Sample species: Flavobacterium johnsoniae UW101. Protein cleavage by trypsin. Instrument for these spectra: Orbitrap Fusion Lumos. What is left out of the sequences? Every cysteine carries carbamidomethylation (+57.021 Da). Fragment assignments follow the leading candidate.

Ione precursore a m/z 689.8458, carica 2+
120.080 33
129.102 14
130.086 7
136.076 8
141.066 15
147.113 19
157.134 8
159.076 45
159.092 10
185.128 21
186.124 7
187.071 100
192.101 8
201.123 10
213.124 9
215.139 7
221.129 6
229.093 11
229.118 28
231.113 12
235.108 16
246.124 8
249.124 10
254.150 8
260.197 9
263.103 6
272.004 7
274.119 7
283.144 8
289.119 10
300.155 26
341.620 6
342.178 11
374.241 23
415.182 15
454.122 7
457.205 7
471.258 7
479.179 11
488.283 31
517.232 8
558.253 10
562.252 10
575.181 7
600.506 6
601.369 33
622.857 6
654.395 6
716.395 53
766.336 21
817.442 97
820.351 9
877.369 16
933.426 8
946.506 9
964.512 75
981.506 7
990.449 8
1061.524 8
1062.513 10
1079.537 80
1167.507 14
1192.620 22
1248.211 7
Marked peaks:
147.113 → y1 +K
260.197 → y2 +I
374.241 → y3 +N
488.283 → y4 +N
601.369 → y5 +I
716.395 → y6 +D
817.442 → y7 +T
964.512 → y8 +F
1079.537 → y9 +D
1192.620 → y10 +L
187.071 → b2 +GE
300.155 → b3 +L
415.182 → b4 +D
562.252 → b5 +F
129.102 → y1-H2O
130.086 → y1-NH3
471.258 → y4-NH3
946.506 → y8-H2O
1061.524 → y9-H2O
1062.513 → y9-NH3
159.076 → a2
201.123 → LD-CO internal
221.129 → FT-CO internal
229.093 → NN internal
229.118 → LD internal
231.113 → FT-H2O internal
235.108 → DF-CO internal
249.124 → FT internal
263.103 → DF internal
342.178 → INN internal
457.205 → DINN internal
479.179 → DFTD internal
120.080 → F immonium
Putative peptide: GELDFTDINNIK
Confidence: 0.99
Modified residues: none; Theoretical neutral mass: 1377.6776 Da; Share of listed intensity explained: 75%; From protein: Uncharacterized protein (Fjoh_2051, A5FI91); Location: 28-39; Residues whose order the peaks leave open: G1-E2